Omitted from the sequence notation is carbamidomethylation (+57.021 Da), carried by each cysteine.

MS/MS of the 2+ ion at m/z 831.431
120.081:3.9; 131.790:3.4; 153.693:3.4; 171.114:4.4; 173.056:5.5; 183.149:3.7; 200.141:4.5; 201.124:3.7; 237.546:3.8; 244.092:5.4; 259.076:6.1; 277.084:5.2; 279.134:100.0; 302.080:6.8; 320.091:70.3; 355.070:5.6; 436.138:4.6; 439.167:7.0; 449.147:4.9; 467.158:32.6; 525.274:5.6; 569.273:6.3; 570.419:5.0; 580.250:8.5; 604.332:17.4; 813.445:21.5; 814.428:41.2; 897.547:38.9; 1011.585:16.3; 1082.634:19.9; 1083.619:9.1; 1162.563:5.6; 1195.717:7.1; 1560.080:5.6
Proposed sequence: [+43.0058]-EM[+15.9949]FLANPDQLALLK
Chance of being right: 0.40
Next best: none
Interpreted peaks: imm. F 120.08; b1 173.06; internal DQ 244.09; b2-H2O 302.08; b2 320.09; a3 439.17; b3-H2O 449.15; b3 467.16; b4 580.25; y8 897.55; y9 1011.59; y10 1082.63; y11 1195.72

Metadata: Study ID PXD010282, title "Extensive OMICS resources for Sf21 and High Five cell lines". The study's record names Spodoptera frugiperda and Trichoplusia ni. Sample conditions: strain: High Five; material: cells; extract: tryptic peptides, high pH reversed-phase prefractionated; method: MaxQuant Andromeda peak list, HCD FTMS. Proteins were subjected to digestion with trypsin. Note that fragments of known charge are reported as if singly charged.